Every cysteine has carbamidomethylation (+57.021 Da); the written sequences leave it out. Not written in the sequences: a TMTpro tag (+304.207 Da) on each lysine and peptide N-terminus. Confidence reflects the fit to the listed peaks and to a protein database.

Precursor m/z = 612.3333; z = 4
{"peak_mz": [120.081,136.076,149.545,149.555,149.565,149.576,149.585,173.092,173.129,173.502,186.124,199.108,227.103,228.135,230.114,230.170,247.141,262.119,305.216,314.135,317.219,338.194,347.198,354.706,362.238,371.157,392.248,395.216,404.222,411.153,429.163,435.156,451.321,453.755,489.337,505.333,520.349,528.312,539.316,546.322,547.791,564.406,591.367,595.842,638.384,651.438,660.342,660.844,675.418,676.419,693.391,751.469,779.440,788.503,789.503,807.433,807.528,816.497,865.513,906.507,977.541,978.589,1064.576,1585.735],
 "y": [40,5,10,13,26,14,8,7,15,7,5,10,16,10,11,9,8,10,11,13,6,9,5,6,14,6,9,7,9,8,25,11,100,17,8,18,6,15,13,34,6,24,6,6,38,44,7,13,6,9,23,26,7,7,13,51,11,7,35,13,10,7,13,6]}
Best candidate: GPSFNVASPESDFGVSLK
Reliability: 99%
Molecular formula: C98[13C]14H174N22[15N]4O34
Monoisotopic mass: 2445.3037 Da
Precursor mass error: +0.2 ppm
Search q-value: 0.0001
Protein match: AHNAK nucleoprotein (Ahnak, E9Q616)
Taxon: Mus musculus
Fragment ions: 451.321 y1 | 564.406 y2 | 651.438 y3 | 807.528 y5 | 362.238 b1 | 546.322 b3 | 693.391 b4 | 807.433 b5 | 906.507 b6 | 977.541 b7 | 1064.576 b8 | 317.219 y3-H2O++ | 528.312 b3-H2O | 779.440 a5 | 199.108 internal PE-CO | 227.103 internal PE | 262.119 internal FN | 314.135 internal SPE | 429.163 internal PESD | 120.081 immonium F | 305.216 tag ion

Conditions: Source species: Mus musculus. The proteins underwent trypsin digestion. The spectra come from Orbitrap Fusion, and fragmentation was by HCD.